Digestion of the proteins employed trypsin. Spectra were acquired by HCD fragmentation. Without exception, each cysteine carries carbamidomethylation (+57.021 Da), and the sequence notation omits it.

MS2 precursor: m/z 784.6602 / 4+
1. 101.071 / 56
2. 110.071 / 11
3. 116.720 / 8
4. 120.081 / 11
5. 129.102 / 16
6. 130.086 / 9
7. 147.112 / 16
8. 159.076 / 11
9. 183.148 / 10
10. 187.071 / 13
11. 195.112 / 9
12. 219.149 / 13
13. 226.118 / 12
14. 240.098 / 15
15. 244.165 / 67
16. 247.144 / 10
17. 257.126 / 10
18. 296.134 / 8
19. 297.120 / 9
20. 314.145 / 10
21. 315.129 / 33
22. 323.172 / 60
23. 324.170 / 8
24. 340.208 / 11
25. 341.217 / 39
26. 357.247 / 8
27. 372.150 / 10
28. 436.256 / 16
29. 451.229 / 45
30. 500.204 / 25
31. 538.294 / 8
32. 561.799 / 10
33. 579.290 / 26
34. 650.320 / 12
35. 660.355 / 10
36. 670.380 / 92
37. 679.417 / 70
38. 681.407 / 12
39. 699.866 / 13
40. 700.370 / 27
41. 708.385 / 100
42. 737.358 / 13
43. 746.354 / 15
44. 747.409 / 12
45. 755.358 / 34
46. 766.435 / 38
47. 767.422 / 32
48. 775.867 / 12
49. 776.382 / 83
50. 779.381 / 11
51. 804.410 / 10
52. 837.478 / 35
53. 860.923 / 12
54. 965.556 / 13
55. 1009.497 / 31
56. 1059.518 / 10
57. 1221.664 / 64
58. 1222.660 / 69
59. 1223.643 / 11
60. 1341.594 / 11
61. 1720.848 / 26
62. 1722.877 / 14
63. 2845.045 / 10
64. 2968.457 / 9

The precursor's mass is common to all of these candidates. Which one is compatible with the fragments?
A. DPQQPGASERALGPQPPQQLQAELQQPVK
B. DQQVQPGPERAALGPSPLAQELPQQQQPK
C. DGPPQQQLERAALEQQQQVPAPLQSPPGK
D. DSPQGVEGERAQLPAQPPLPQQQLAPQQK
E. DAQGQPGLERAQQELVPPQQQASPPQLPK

E fits best. b and y ions matched to peaks: 2 for A, 4 for B, 1 for C, 1 for D and 17 for E.

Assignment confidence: 99%
Annotation:
147.112  y(1)
244.165  y(2)
357.247  y(3)
679.417  y(6)
340.208  y(6)(2+)
766.435  y(7)
837.478  y(8)
965.556  y(9)
1221.664  y(11)
708.385  y(13)(2+)
747.409  y(20)(3+)
187.071  b(2)
315.129  b(3)
372.150  b(4)
500.204  b(5)
1720.848  b(16)
860.923  b(16)(2+)
129.102  y(1)-H2O
130.086  y(1)-NH3
538.294  y(10)-H2O(2+)
699.866  y(13)-NH3(2+)
297.120  b(3)-H2O
746.354  b(14)-NH3(2+)
159.076  a(2)
195.112  int. PP
226.118  int. QP
257.126  int. QQ
314.145  int. QGQ
323.172  int. PPQ
436.256  int. PPQL
451.229  int. PPQQ
579.290  int. PPQQQ
650.320  int. PPQQQA
101.071  imm(Q)
1222.660  y(11) 13C